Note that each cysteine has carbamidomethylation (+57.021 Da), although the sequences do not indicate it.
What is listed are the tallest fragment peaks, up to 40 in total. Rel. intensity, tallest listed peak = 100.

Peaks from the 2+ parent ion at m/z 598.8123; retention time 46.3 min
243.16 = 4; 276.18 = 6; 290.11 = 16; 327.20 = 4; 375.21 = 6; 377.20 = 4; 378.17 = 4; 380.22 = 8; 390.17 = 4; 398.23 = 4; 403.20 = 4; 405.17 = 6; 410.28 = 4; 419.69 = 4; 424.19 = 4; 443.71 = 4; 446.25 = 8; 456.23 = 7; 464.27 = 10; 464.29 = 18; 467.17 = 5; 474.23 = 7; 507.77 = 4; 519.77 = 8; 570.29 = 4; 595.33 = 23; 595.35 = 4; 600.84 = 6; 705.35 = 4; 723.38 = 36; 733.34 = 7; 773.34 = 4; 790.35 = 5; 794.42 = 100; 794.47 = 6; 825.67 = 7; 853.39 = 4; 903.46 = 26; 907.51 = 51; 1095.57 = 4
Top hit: TGMLAQMGIFK
Certainty: 0.99
Chemical formula: C53H89N13O14S2
Calculated monoisotopic mass: 1195.6093 Da
Error: +0.6 ppm
Backbone bonds with an ion: 8 of 10
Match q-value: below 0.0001
Organism: Caulobacter vibrioides
Precursor neutral mass: 1195.610 Da
Residues whose order the peaks leave open: I9-K11
Matched peaks:
794.42  y(7)
907.51  y(8)
723.38  y(6)
595.33  y(5)
464.29  y(4)
290.11  b(3)
519.77  y(9) 2+
456.23  b(5)-H2O
733.34  b(7)
474.23  b(5)
375.21  a(4)
790.35  b(8)
1095.57  y(10)
403.20  b(4)

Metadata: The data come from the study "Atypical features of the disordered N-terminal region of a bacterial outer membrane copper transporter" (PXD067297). Source species: Caulobacter vibrioides NA1000. The sample: strain: NA1000; medium: PYE. The protease here was trypsin. The spectra were recorded on timsTOF Pro.